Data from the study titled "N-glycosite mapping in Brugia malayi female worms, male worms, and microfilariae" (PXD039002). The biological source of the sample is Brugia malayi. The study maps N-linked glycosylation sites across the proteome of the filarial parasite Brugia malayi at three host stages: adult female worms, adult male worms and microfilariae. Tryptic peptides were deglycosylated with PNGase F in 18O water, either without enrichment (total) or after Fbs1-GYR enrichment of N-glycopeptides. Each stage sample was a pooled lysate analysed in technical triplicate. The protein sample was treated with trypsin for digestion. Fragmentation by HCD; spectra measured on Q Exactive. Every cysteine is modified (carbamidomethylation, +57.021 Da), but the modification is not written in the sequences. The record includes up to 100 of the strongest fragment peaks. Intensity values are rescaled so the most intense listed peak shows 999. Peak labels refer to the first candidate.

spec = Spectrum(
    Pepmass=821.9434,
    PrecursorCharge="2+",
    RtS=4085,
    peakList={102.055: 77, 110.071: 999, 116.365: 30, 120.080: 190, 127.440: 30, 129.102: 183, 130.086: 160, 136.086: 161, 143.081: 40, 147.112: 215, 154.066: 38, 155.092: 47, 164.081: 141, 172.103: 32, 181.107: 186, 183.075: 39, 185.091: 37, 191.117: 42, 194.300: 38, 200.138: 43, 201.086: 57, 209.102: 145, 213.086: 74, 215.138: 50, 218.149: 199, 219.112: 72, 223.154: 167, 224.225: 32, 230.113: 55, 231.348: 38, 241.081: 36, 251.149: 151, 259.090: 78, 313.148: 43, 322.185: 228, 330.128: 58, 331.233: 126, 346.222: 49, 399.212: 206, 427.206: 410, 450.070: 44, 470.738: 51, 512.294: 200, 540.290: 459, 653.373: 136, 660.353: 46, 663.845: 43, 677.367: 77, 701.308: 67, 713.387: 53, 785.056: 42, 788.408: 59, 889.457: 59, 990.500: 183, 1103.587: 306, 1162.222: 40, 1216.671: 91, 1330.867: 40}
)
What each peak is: 102.055 = E immonium, 110.071 = H immonium, 120.080 = F immonium, 129.102 = y1-18, 130.086 = y1-17, 143.081 = int AA, 147.112 = y1, 181.107 = int AH-28, 183.075 = int AE-18, 191.117 = a2, 200.138 = y2-18, 201.086 = int AE, 209.102 = int AH, 215.138 = int IT, 218.149 = y2, 219.112 = b2, 223.154 = int HL-28, 230.113 = int TGA, 241.081 = int EE-18, 251.149 = int HL, 259.090 = int EE, 322.185 = int AHL, 330.128 = int AEE, 331.233 = y3, 399.212 = a4, 427.206 = b4, 512.294 = a5, 540.290 = b5, 653.373 = b6, 660.353 = y6, 677.367 = y13^2+, 788.408 = y8, 889.457 = y9, 990.500 = y10, 1103.587 = y11, 1216.671 = y12
Peptide call: AFAHLITTGAAEELAK
Est. probability: 99%
Alternatives: none
PTMs: none; Calculated mass: 1641.8726 Da; Matched intensity: 83%; Bond coverage: 11 of 15; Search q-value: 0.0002